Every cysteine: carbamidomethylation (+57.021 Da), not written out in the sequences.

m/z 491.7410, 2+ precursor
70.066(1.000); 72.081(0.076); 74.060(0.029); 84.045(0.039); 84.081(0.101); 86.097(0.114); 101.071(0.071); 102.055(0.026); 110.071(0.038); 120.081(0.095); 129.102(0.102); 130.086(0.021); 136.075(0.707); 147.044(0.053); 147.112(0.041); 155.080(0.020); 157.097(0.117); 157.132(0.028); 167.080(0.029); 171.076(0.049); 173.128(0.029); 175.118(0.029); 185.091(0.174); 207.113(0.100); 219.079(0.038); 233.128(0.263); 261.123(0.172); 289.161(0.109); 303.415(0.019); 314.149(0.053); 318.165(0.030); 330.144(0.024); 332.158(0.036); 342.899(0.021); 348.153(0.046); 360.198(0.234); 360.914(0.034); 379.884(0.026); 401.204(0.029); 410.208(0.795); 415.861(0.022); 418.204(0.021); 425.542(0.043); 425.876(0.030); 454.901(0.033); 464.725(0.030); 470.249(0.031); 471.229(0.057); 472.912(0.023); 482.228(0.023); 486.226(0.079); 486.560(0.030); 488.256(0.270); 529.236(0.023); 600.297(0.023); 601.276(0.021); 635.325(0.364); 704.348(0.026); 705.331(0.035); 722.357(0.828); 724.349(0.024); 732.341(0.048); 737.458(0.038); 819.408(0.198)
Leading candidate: YPSFQAGRG
How sure: 0.99
Mods: none
Calculated monoisotopic mass: 981.4668 Da
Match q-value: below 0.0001
Protein's organism: Bacillus atrophaeus
Observed mass: 981.467 Da
Fragment ions:
m/z 70.07: immonium P
m/z 722.36: y7
m/z 410.21: y8^2+
m/z 136.08: immonium Y
m/z 635.33: y6
m/z 488.26: y5
m/z 233.13: a2
m/z 360.20: y4
m/z 819.41: y8
m/z 185.09: int. PS
m/z 261.12: b2
m/z 157.10: int. PS-CO
m/z 289.16: y3
m/z 120.08: immonium F
m/z 101.07: immonium Q
m/z 471.23: y5-NH3
m/z 314.15: int. PSF-H2O
m/z 348.15: b3
m/z 84.05: immonium Q-NH3
m/z 332.16: int. PSF
m/z 705.33: y7-NH3
m/z 318.17: y6^2+
m/z 401.20: y8-H2O^2+
m/z 167.08: int. PS-H2O
m/z 704.35: y7-H2O
m/z 330.14: b3-H2O

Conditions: The sample under study is from Bacillus atrophaeus ATCC 9372. Recorded for this sample: strain: ATCC 9372; material: spores; extract: SDS-PAGE single band, trypsin digest. Cleavage enzyme: trypsin. Acquired on Q Exactive HF.